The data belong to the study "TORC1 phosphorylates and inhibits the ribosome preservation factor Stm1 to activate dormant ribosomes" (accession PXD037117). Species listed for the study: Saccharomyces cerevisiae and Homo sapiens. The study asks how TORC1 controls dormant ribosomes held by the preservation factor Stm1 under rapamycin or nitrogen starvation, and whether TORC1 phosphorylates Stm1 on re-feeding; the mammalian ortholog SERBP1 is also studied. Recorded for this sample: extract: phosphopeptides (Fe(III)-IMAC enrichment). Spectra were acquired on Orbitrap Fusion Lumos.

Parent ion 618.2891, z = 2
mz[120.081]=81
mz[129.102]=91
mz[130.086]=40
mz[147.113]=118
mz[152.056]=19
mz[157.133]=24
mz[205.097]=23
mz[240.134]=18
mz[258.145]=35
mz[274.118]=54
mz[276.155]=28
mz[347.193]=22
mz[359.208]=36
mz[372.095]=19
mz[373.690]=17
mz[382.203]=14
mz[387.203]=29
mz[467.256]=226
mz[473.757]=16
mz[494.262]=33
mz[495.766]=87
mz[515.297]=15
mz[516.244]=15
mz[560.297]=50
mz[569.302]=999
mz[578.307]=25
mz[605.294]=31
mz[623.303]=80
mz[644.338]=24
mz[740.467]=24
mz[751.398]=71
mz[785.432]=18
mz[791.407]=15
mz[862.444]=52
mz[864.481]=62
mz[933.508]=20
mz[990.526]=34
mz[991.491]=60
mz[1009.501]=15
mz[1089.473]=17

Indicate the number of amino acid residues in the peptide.
Residue count: 10.

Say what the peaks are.
y_1 at 147.113, y_2 at 276.155, y_3 at 347.193, y_4 at 494.262, y_5 at 623.303, y_6 at 751.398, y_7 at 864.481, y_8 2+ at 516.244, b_2 at 205.097, b_3 at 372.095, b_9 at 1089.473, y_1-H2O at 129.102, y_1-NH3 at 130.086, y_2-H2O at 258.145, y_5-H2O at 605.294, y_8-H3PO4 at 933.508, y_8-H3PO4 2+ at 467.256, y_9-H3PO4 at 990.526, y_9-H3PO4 2+ at 495.766, b_3-H3PO4 at 274.118, b_4-H3PO4 at 387.203, b_5-H3PO4 at 515.297, b_6-H3PO4 at 644.338, b_7-H3PO4 at 791.407, b_8-H3PO4 at 862.444, b_9-H3PO4 at 991.491, prec-H3PO4 2+ at 569.302, Imm-F at 120.081

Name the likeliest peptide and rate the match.
1) FGS[+79.9663]LKEFAEK, probability 99%

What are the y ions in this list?
y1, y2, y3, y4, y5, y6, y7 and y8.

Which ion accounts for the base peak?
The annotation at m/z 569.302 is prec-H3PO4 2+, which stands for the whole peptide after loss of phosphoric acid.

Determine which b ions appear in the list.
b2, b3 and b9.

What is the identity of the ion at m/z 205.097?
The ion at m/z 205.097 is b_2, corresponding to the first 2 residues (FG), charge 1+.